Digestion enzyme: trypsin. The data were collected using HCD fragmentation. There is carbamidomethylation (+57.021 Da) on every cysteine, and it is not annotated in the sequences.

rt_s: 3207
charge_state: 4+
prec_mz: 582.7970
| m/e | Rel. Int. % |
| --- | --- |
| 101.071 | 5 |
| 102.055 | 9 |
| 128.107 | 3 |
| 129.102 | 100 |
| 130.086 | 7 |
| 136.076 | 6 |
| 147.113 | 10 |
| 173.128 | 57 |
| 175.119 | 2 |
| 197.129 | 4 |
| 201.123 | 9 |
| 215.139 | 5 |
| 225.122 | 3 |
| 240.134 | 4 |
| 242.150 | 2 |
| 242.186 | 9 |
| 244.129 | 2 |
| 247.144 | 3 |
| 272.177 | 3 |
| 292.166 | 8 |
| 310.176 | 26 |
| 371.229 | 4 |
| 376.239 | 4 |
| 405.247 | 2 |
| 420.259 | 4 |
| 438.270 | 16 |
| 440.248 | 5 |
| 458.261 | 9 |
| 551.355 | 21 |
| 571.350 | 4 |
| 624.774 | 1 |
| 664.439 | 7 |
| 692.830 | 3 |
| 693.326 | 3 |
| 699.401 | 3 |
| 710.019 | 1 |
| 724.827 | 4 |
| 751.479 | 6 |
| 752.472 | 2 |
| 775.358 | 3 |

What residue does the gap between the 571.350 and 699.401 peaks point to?
The gap comes to 128.051. The residue that fits is glutamine (Q), residue mass 128.059.

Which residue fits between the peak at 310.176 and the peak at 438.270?
Between the peaks lies a gap of 128.094, matching lysine (K), for which the residue mass is 128.095.

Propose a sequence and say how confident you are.
SLKELQEM[Oxidation]DKDDESLIKYK
Match confidence: 0.99

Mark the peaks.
{"y1": 147.113, "y2": 310.176, "y3": 438.270, "y4": 551.355, "y5": 664.439, "y6++": 376.239, "y17+++": 710.019, "b2": 201.123, "b4": 458.261, "b5": 571.350, "b6": 699.401, "b12++": 724.827, "y1-H2O": 129.102, "y1-NH3": 130.086, "y2-H2O": 292.166, "y3-H2O": 420.259, "b4-H2O": 440.248, "a2": 173.128, "internal LQ": 242.150, "internal LK": 242.186, "internal DK": 244.129, "internal LKE": 371.229, "internal IKY": 405.247, "imm(Q)": 101.071, "imm(E)": 102.055, "imm(Y)": 136.076}

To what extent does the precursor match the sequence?
The error is +1.0 ppm relative to the theoretical m/z of 582.7964.

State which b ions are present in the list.
b2, b4, b5, b6 and b12.